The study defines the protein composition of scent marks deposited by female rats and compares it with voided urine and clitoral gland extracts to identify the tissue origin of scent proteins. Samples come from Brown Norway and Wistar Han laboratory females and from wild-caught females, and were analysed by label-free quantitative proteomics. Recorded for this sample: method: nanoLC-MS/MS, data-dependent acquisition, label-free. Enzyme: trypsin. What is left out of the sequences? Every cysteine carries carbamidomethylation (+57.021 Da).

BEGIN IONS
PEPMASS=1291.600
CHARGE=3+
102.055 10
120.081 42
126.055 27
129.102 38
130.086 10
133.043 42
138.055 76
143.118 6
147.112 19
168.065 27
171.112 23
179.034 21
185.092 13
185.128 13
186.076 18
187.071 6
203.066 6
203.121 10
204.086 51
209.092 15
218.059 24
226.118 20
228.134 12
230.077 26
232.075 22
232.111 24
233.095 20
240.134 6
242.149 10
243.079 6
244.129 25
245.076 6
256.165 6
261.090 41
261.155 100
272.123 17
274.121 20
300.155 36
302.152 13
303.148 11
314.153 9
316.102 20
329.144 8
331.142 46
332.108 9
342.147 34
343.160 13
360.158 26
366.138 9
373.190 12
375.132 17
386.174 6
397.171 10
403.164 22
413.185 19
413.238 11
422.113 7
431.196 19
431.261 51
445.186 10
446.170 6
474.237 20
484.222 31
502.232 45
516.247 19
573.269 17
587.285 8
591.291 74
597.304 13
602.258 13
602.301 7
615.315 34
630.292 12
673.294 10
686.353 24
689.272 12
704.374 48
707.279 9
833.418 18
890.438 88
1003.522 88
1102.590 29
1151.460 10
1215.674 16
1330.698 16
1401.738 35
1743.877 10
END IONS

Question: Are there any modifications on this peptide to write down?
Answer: No, none to report.

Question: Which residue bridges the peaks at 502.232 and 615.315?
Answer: gap=113.083; residue=leucine or isoleucine (L/I); residue mass=113.084

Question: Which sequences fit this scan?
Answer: EMVAALATCCTLSDEFACVDNLADLVLGELCGINK (confident)

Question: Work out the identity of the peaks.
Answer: y2 = 261.155 | y8 = 890.438 | y9 = 1003.522 | y5 = 591.291 | y4 = 431.261 | y6 = 704.374 | int ACV = 331.142 | b5 = 502.232 | imm(C(cam)) = 133.043 | imm(F) = 120.081 | b2 = 261.090 | y1-18 = 129.102 | int LAD = 300.155 | y13 = 1401.738 | b6 = 615.315 | b3-18 = 342.147 | b5-18 = 484.222 | y10 = 1102.590 | b3 = 360.158 | int DN = 230.077 | y2-17 = 244.129 | int CG = 218.059 | b7 = 686.353 | int VA = 171.112 | int ELC = 403.164 | int AC = 232.075 | int LC = 274.121 | a5 = 474.237 | a2 = 233.095 | y1 = 147.112 | b4 = 431.196 | b4-18 = 413.185 | y7 = 833.418 | int CVD = 375.132 | y11 = 1215.674 | y12 = 1330.698 | int AL = 185.128 | int DNL = 343.160 | int MVA = 302.152 | b6-18 = 597.304 | int MVAA = 373.190 | int NL = 228.134 | int LADL = 413.238 | y16 = 1743.877 | int VAA = 242.149 | y1-17 = 130.086 | a1 = 102.055 | int CGIN = 445.186 | int SDE = 332.108 | int VDN = 329.144 | int TCC = 422.113 | int DE = 245.076 | int VA-28 = 143.118 | int AAL = 256.165 | int ACVD = 446.170 | b2-18 = 243.079 | int SD = 203.066 | int AD = 187.071

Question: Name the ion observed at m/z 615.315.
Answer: The ion b6 accounts for m/z 615.315: the first 6 residues (EMVAAL), charge 1+.

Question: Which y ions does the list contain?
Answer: y1, y2, y4, y5, y6, y7, y8, y9, y10, y11, y12, y13 and y16.